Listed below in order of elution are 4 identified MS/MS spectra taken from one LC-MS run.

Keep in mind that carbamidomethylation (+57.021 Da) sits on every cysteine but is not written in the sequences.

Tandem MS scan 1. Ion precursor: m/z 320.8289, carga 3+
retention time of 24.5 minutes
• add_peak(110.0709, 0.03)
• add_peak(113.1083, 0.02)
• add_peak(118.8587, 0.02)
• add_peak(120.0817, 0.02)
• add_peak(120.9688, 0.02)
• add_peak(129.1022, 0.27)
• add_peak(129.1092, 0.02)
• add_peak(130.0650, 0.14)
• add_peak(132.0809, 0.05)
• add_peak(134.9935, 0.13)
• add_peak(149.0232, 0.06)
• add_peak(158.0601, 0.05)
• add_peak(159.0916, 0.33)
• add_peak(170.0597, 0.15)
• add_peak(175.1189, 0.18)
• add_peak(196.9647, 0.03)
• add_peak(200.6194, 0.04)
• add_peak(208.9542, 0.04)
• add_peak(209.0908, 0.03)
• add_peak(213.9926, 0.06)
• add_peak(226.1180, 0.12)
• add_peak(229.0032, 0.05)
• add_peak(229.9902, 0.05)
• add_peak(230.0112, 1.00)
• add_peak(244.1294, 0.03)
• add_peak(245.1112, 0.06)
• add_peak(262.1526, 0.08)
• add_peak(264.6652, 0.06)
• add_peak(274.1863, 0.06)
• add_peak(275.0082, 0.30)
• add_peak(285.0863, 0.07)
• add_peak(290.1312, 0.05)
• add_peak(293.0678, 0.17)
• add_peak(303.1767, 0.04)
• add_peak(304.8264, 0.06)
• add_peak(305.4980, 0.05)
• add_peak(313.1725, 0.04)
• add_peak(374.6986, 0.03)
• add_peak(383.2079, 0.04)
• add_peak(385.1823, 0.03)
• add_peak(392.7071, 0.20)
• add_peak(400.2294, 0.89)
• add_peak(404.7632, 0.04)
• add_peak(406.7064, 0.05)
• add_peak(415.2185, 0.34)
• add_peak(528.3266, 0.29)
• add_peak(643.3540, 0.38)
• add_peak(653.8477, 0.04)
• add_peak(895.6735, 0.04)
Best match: MWDKPQR
Confidence: 0.99
Assigned peaks:
• add_peak(110.0709, 0.03) unassigned
• add_peak(113.1083, 0.02) unassigned
• add_peak(118.8587, 0.02) unassigned
• add_peak(120.0817, 0.02) unassigned
• add_peak(120.9688, 0.02) unassigned
• add_peak(129.1022, 0.27) unassigned
• add_peak(129.1092, 0.02) unassigned
• add_peak(130.0650, 0.14) unassigned
• add_peak(132.0809, 0.05) unassigned
• add_peak(134.9935, 0.13) unassigned
• add_peak(149.0232, 0.06) unassigned
• add_peak(158.0601, 0.05) unassigned
• add_peak(159.0916, 0.33) W immonium
• add_peak(170.0597, 0.15) unassigned
• add_peak(175.1189, 0.18) y_1
• add_peak(196.9647, 0.03) unassigned
• add_peak(200.6194, 0.04) y_3²⁺
• add_peak(208.9542, 0.04) unassigned
• add_peak(209.0908, 0.03) unassigned
• add_peak(213.9926, 0.06) unassigned
• add_peak(226.1180, 0.12) internal PQ
• add_peak(229.0032, 0.05) unassigned
• add_peak(229.9902, 0.05) unassigned
• add_peak(230.0112, 1.00) unassigned
• add_peak(244.1294, 0.03) internal DK
• add_peak(245.1112, 0.06) unassigned
• add_peak(262.1526, 0.08) unassigned
• add_peak(264.6652, 0.06) y_4²⁺
• add_peak(274.1863, 0.06) unassigned
• add_peak(275.0082, 0.30) unassigned
• add_peak(285.0863, 0.07) unassigned
• add_peak(290.1312, 0.05) a_2
• add_peak(293.0678, 0.17) unassigned
• add_peak(303.1767, 0.04) y_2
• add_peak(304.8264, 0.06) unassigned
• add_peak(305.4980, 0.05) unassigned
• add_peak(313.1725, 0.04) y_5-H2O²⁺
• add_peak(374.6986, 0.03) unassigned
• add_peak(383.2079, 0.04) y_3-NH3
• add_peak(385.1823, 0.03) unassigned
• add_peak(392.7071, 0.20) unassigned
• add_peak(400.2294, 0.89) y_3
• add_peak(404.7632, 0.04) unassigned
• add_peak(406.7064, 0.05) y_6-NH3²⁺
• add_peak(415.2185, 0.34) y_6²⁺
• add_peak(528.3266, 0.29) y_4
• add_peak(643.3540, 0.38) y_5
• add_peak(653.8477, 0.04) unassigned
• add_peak(895.6735, 0.04) unassigned

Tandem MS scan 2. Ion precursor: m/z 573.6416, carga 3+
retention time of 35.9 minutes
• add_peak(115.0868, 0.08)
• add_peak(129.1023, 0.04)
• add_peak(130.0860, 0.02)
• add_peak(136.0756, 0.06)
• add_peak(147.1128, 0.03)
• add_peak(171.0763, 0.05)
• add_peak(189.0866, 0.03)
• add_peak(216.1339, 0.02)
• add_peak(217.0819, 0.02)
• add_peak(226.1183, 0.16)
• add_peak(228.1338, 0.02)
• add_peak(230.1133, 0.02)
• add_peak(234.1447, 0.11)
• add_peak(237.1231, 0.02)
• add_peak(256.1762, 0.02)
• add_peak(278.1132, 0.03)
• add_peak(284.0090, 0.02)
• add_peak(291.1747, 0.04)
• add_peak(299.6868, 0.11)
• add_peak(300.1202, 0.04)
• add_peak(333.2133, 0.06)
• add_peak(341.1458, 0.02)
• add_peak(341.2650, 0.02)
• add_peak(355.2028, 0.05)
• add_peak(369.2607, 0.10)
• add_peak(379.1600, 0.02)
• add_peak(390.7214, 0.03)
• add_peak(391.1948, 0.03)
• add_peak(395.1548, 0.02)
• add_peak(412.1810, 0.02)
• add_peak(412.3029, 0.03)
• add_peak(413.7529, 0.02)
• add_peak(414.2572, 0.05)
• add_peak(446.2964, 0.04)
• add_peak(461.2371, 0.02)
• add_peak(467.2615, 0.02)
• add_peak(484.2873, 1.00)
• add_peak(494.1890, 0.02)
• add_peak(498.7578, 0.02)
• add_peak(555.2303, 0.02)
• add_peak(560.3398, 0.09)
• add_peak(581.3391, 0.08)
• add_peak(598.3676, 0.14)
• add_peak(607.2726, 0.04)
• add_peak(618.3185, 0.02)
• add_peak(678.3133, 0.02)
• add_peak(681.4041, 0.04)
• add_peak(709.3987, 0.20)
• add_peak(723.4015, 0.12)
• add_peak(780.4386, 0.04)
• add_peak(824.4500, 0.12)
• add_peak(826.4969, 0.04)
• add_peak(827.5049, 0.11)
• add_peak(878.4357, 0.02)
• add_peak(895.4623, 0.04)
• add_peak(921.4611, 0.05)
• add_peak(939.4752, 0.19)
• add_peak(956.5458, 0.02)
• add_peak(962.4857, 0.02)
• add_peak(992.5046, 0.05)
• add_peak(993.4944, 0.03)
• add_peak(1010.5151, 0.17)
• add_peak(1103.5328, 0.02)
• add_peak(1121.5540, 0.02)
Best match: RVIDPQADTYNLVSK
Confidence: 0.99
Assigned peaks:
• add_peak(115.0868, 0.08) unassigned
• add_peak(129.1023, 0.04) y_1-H2O
• add_peak(130.0860, 0.02) y_1-NH3
• add_peak(136.0756, 0.06) Y immonium
• add_peak(147.1128, 0.03) y_1
• add_peak(171.0763, 0.05) unassigned
• add_peak(189.0866, 0.03) internal DT-CO
• add_peak(216.1339, 0.02) y_2-H2O
• add_peak(217.0819, 0.02) internal DT
• add_peak(226.1183, 0.16) internal PQ
• add_peak(228.1338, 0.02) internal NL
• add_peak(230.1133, 0.02) unassigned
• add_peak(234.1447, 0.11) y_2
• add_peak(237.1231, 0.02) unassigned
• add_peak(256.1762, 0.02) b_2
• add_peak(278.1132, 0.03) internal YN
• add_peak(284.0090, 0.02) unassigned
• add_peak(291.1747, 0.04) b_5²⁺
• add_peak(299.6868, 0.11) unassigned
• add_peak(300.1202, 0.04) unassigned
• add_peak(333.2133, 0.06) y_3
• add_peak(341.1458, 0.02) internal DPQ
• add_peak(341.2650, 0.02) a_3
• add_peak(355.2028, 0.05) b_6²⁺
• add_peak(369.2607, 0.10) b_3
• add_peak(379.1600, 0.02) internal TYN
• add_peak(390.7214, 0.03) b_7²⁺
• add_peak(391.1948, 0.03) internal YNL
• add_peak(395.1548, 0.02) unassigned
• add_peak(412.1810, 0.02) internal DPQA
• add_peak(412.3029, 0.03) unassigned
• add_peak(413.7529, 0.02) unassigned
• add_peak(414.2572, 0.05) unassigned
• add_peak(446.2964, 0.04) y_4
• add_peak(461.2371, 0.02) y_8-H2O²⁺
• add_peak(467.2615, 0.02) b_4-NH3
• add_peak(484.2873, 1.00) b_4
• add_peak(494.1890, 0.02) internal DTYN
• add_peak(498.7578, 0.02) b_9²⁺
• add_peak(555.2303, 0.02) unassigned
• add_peak(560.3398, 0.09) y_5
• add_peak(581.3391, 0.08) b_5
• add_peak(598.3676, 0.14) unassigned
• add_peak(607.2726, 0.04) unassigned
• add_peak(618.3185, 0.02) y_11²⁺
• add_peak(678.3133, 0.02) unassigned
• add_peak(681.4041, 0.04) a_6
• add_peak(709.3987, 0.20) b_6
• add_peak(723.4015, 0.12) y_6
• add_peak(780.4386, 0.04) b_7
• add_peak(824.4500, 0.12) y_7
• add_peak(826.4969, 0.04) unassigned
• add_peak(827.5049, 0.11) unassigned
• add_peak(878.4357, 0.02) b_8-NH3
• add_peak(895.4623, 0.04) b_8
• add_peak(921.4611, 0.05) y_8-H2O
• add_peak(939.4752, 0.19) y_8
• add_peak(956.5458, 0.02) unassigned
• add_peak(962.4857, 0.02) unassigned
• add_peak(992.5046, 0.05) y_9-H2O
• add_peak(993.4944, 0.03) y_9-NH3
• add_peak(1010.5151, 0.17) y_9
• add_peak(1103.5328, 0.02) unassigned
• add_peak(1121.5540, 0.02) y_10-NH3

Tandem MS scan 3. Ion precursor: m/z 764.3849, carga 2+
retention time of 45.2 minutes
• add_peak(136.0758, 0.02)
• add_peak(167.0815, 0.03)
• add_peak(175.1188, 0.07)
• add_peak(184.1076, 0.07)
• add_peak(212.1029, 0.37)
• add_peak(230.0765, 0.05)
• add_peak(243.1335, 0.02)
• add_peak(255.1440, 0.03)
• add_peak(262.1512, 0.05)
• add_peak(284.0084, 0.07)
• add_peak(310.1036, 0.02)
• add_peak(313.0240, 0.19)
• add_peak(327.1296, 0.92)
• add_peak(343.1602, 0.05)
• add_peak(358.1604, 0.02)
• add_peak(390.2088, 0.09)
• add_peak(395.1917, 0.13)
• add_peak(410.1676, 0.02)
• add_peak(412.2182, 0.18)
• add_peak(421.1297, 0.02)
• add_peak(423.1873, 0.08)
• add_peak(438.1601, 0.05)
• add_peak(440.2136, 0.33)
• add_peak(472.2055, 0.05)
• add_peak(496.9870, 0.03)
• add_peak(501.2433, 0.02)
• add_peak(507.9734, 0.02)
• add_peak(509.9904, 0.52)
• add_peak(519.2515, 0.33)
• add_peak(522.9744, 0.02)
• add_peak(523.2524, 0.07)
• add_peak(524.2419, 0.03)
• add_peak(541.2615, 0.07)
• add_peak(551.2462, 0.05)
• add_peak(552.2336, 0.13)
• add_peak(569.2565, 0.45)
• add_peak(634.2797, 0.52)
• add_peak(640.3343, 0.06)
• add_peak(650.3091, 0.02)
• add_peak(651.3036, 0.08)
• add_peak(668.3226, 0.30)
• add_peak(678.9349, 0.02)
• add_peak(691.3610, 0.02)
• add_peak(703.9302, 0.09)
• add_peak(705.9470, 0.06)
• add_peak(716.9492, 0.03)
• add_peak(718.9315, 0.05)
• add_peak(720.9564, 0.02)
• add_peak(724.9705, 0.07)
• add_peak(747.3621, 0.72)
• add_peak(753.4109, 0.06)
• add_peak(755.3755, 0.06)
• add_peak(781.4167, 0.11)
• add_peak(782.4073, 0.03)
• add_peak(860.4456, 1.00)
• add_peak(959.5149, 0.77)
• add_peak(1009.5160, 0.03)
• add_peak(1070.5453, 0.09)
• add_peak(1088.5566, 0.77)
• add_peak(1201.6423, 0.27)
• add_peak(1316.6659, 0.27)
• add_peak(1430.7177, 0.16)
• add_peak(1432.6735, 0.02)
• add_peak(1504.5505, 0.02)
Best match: PNDLEVLIDEQSR
Confidence: 0.99
Assigned peaks:
• add_peak(136.0758, 0.02) unassigned
• add_peak(167.0815, 0.03) unassigned
• add_peak(175.1188, 0.07) y_1
• add_peak(184.1076, 0.07) a_2
• add_peak(212.1029, 0.37) b_2
• add_peak(230.0765, 0.05) internal ND
• add_peak(243.1335, 0.02) internal LE
• add_peak(255.1440, 0.03) unassigned
• add_peak(262.1512, 0.05) y_2
• add_peak(284.0084, 0.07) unassigned
• add_peak(310.1036, 0.02) b_3-NH3
• add_peak(313.0240, 0.19) unassigned
• add_peak(327.1296, 0.92) b_3
• add_peak(343.1602, 0.05) internal NDL
• add_peak(358.1604, 0.02) internal DLE
• add_peak(390.2088, 0.09) y_3
• add_peak(395.1917, 0.13) unassigned
• add_peak(410.1676, 0.02) unassigned
• add_peak(412.2182, 0.18) a_4
• add_peak(421.1297, 0.02) unassigned
• add_peak(423.1873, 0.08) b_4-NH3
• add_peak(438.1601, 0.05) unassigned
• add_peak(440.2136, 0.33) b_4
• add_peak(472.2055, 0.05) internal NDLE
• add_peak(496.9870, 0.03) unassigned
• add_peak(501.2433, 0.02) y_4-H2O
• add_peak(507.9734, 0.02) unassigned
• add_peak(509.9904, 0.52) unassigned
• add_peak(519.2515, 0.33) y_4
• add_peak(522.9744, 0.02) unassigned
• add_peak(523.2524, 0.07) unassigned
• add_peak(524.2419, 0.03) unassigned
• add_peak(541.2615, 0.07) a_5
• add_peak(551.2462, 0.05) b_5-H2O
• add_peak(552.2336, 0.13) b_5-NH3
• add_peak(569.2565, 0.45) b_5
• add_peak(634.2797, 0.52) y_5
• add_peak(640.3343, 0.06) a_6
• add_peak(650.3091, 0.02) b_6-H2O
• add_peak(651.3036, 0.08) b_6-NH3
• add_peak(668.3226, 0.30) b_6
• add_peak(678.9349, 0.02) unassigned
• add_peak(691.3610, 0.02) unassigned
• add_peak(703.9302, 0.09) unassigned
• add_peak(705.9470, 0.06) unassigned
• add_peak(716.9492, 0.03) unassigned
• add_peak(718.9315, 0.05) unassigned
• add_peak(720.9564, 0.02) unassigned
• add_peak(724.9705, 0.07) unassigned
• add_peak(747.3621, 0.72) y_6
• add_peak(753.4109, 0.06) unassigned
• add_peak(755.3755, 0.06) precursor-H2O²⁺
• add_peak(781.4167, 0.11) unassigned
• add_peak(782.4073, 0.03) unassigned
• add_peak(860.4456, 1.00) y_7
• add_peak(959.5149, 0.77) y_8
• add_peak(1009.5160, 0.03) b_9
• add_peak(1070.5453, 0.09) y_9-H2O
• add_peak(1088.5566, 0.77) y_9
• add_peak(1201.6423, 0.27) y_10
• add_peak(1316.6659, 0.27) y_11
• add_peak(1430.7177, 0.16) y_12
• add_peak(1432.6735, 0.02) unassigned
• add_peak(1504.5505, 0.02) unassigned

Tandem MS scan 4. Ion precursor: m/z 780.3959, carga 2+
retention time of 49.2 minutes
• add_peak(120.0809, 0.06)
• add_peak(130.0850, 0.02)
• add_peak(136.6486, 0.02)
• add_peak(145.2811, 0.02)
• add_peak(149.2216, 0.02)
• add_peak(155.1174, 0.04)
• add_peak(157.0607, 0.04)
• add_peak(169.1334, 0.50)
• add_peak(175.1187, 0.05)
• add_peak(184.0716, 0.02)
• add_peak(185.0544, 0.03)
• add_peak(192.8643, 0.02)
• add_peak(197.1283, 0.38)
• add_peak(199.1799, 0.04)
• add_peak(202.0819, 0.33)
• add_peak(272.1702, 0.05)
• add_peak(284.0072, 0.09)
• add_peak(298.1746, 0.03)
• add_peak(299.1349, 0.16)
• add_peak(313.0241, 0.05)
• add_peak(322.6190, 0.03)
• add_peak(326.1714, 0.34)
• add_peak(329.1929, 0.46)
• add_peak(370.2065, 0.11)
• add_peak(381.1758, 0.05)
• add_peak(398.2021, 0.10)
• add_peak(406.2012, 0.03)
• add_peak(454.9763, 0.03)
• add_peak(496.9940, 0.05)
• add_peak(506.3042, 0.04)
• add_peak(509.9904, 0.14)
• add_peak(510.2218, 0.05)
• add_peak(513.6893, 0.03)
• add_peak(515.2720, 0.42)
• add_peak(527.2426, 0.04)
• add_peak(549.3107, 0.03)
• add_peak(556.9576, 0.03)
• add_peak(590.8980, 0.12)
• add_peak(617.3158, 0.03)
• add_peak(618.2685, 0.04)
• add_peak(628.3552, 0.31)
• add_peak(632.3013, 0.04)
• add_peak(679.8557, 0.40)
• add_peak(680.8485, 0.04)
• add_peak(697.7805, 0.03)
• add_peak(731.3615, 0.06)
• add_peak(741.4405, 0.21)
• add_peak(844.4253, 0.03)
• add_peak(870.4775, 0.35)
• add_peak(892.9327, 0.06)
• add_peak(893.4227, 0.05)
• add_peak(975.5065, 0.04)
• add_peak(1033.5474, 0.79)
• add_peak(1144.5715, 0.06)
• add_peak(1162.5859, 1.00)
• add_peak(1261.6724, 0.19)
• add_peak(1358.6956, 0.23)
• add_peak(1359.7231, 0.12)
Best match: SNPVEYELLWGPR
Confidence: 0.99
Assigned peaks:
• add_peak(120.0809, 0.06) unassigned
• add_peak(130.0850, 0.02) unassigned
• add_peak(136.6486, 0.02) unassigned
• add_peak(145.2811, 0.02) unassigned
• add_peak(149.2216, 0.02) unassigned
• add_peak(155.1174, 0.04) unassigned
• add_peak(157.0607, 0.04) unassigned
• add_peak(169.1334, 0.50) internal PV-CO
• add_peak(175.1187, 0.05) y_1
• add_peak(184.0716, 0.02) b_2-H2O
• add_peak(185.0544, 0.03) b_2-NH3
• add_peak(192.8643, 0.02) unassigned
• add_peak(197.1283, 0.38) internal PV
• add_peak(199.1799, 0.04) unassigned
• add_peak(202.0819, 0.33) b_2
• add_peak(272.1702, 0.05) y_2
• add_peak(284.0072, 0.09) unassigned
• add_peak(298.1746, 0.03) unassigned
• add_peak(299.1349, 0.16) b_3
• add_peak(313.0241, 0.05) unassigned
• add_peak(322.6190, 0.03) unassigned
• add_peak(326.1714, 0.34) internal PVE
• add_peak(329.1929, 0.46) y_3
• add_peak(370.2065, 0.11) a_4
• add_peak(381.1758, 0.05) b_4-NH3
• add_peak(398.2021, 0.10) b_4
• add_peak(406.2012, 0.03) unassigned
• add_peak(454.9763, 0.03) unassigned
• add_peak(496.9940, 0.05) unassigned
• add_peak(506.3042, 0.04) unassigned
• add_peak(509.9904, 0.14) unassigned
• add_peak(510.2218, 0.05) b_5-NH3
• add_peak(513.6893, 0.03) unassigned
• add_peak(515.2720, 0.42) y_4
• add_peak(527.2426, 0.04) b_5
• add_peak(549.3107, 0.03) unassigned
• add_peak(556.9576, 0.03) unassigned
• add_peak(590.8980, 0.12) unassigned
• add_peak(617.3158, 0.03) unassigned
• add_peak(618.2685, 0.04) unassigned
• add_peak(628.3552, 0.31) y_5
• add_peak(632.3013, 0.04) unassigned
• add_peak(679.8557, 0.40) y_11²⁺
• add_peak(680.8485, 0.04) unassigned
• add_peak(697.7805, 0.03) unassigned
• add_peak(731.3615, 0.06) internal PVEYEL
• add_peak(741.4405, 0.21) y_6
• add_peak(844.4253, 0.03) unassigned
• add_peak(870.4775, 0.35) y_7
• add_peak(892.9327, 0.06) unassigned
• add_peak(893.4227, 0.05) unassigned
• add_peak(975.5065, 0.04) unassigned
• add_peak(1033.5474, 0.79) y_8
• add_peak(1144.5715, 0.06) y_9-H2O
• add_peak(1162.5859, 1.00) y_9
• add_peak(1261.6724, 0.19) unassigned
• add_peak(1358.6956, 0.23) y_11
• add_peak(1359.7231, 0.12) unassigned

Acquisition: This one is from Homo sapiens. Fragment ions were generated by HCD.